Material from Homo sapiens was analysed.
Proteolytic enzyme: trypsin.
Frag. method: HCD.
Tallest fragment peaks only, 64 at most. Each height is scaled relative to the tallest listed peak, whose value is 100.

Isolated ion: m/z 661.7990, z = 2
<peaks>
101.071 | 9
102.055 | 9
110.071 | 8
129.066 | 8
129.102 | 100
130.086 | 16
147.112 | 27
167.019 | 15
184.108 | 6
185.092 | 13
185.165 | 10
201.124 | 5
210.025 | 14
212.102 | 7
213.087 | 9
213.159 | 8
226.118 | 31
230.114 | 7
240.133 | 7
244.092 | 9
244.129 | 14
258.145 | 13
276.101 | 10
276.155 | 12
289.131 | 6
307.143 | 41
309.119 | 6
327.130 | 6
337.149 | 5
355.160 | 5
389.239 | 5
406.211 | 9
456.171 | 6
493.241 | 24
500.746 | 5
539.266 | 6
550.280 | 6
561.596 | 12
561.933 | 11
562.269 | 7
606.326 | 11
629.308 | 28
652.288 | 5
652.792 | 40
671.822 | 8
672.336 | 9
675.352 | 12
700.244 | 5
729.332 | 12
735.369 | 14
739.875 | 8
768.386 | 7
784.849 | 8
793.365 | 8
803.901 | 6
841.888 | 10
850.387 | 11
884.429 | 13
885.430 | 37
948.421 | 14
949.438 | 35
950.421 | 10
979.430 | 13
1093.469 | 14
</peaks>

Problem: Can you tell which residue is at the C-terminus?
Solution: It is lysine (K).

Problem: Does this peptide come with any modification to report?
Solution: Yes, the peptide is modified: carbamidomethylation on C10.

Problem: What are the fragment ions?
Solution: y1 = 147.112, y2 = 307.143, y3 = 406.211, y4 = 493.241, y5 = 606.326, y6 = 735.369, y7 = 850.387, y8 = 979.430, y9 = 1093.469, b2 = 230.114, y1-H2O = 129.102, y1-NH3 = 130.086, y2-H2O = 289.131, b2-H2O = 212.102, b2-NH3 = 213.087, b3-NH3 = 327.130, b4-NH3 = 456.171, b6-NH3 = 700.244, a1 = 101.071, precursor-H2O++ = 652.792, immonium E = 102.055

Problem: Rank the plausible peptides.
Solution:
#1 QTNEDELSVC[+57.0215]K, almost certain, 99%

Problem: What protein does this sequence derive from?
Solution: Rho guanine nucleotide exchange factor 6 (ARHGEF6, Q15052), residues 173 to 183.

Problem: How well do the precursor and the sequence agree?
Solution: +1.1 ppm, based on a calculated m/z of 661.7983.

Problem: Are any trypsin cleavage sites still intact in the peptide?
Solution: Missed sites: 0.

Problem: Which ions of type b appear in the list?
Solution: b2.